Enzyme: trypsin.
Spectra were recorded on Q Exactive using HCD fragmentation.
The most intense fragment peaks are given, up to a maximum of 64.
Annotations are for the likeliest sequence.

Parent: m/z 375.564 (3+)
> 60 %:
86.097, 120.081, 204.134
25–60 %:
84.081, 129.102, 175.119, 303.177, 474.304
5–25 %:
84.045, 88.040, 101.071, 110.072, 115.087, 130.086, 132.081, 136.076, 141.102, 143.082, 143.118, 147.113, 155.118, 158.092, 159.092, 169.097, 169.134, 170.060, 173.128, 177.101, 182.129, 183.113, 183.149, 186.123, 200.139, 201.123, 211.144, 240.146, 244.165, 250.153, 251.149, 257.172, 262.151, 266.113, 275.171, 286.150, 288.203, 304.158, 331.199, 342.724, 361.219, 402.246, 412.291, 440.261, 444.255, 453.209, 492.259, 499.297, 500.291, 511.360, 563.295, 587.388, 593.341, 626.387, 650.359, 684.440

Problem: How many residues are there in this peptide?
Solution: Number of residues: 11.

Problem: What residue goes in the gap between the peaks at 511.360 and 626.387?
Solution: A gap of 115.027 fits aspartate (D), residue mass 115.027.

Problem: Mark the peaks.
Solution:
m/z 86.10: imm(L/I)
m/z 175.12: y1
m/z 303.18: y3
m/z 84.08: imm(K-NH3)
m/z 499.30: y5
m/z 250.15: y5++
m/z 402.25: y4
m/z 626.39: b6
m/z 412.29: b4
m/z 88.04: imm(D)
m/z 286.15: y3-NH3
m/z 511.36: b5
m/z 158.09: y1-NH3
m/z 262.15: y8+++

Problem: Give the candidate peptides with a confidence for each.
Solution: KLVAVDPVGAR
Posterior probability: 99%